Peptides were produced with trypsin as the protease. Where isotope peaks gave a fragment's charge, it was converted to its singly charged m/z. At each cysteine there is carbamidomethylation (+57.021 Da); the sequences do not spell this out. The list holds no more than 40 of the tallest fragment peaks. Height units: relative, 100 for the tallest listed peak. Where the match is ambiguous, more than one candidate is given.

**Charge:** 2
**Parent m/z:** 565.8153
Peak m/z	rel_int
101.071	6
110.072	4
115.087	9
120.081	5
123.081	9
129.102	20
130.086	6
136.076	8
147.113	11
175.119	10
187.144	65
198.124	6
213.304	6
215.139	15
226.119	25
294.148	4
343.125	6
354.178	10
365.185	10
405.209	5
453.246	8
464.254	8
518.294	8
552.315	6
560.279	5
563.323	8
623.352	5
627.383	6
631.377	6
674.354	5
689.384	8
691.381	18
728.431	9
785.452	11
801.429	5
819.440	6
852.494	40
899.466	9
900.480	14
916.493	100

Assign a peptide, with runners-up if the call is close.
TLPQQVVAM[+15.9949]K
Confidence in the match: 0.99

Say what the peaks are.
147.113,y1
294.148,y2
365.185,y3
464.254,y4
563.323,y5
691.381,y6
819.440,y7
916.493,y8
215.139,b2
129.102,y1-H2O
130.086,y1-NH3
627.383,y6-CH4SO
674.354,y6-NH3
852.494,y8-CH4SO
899.466,y8-NH3
187.144,a2
198.124,internal PQ-CO
226.119,internal PQ
354.178,internal PQQ
453.246,internal PQQV
552.315,internal PQQVV
623.352,internal PQQVVA
101.071,immonium Q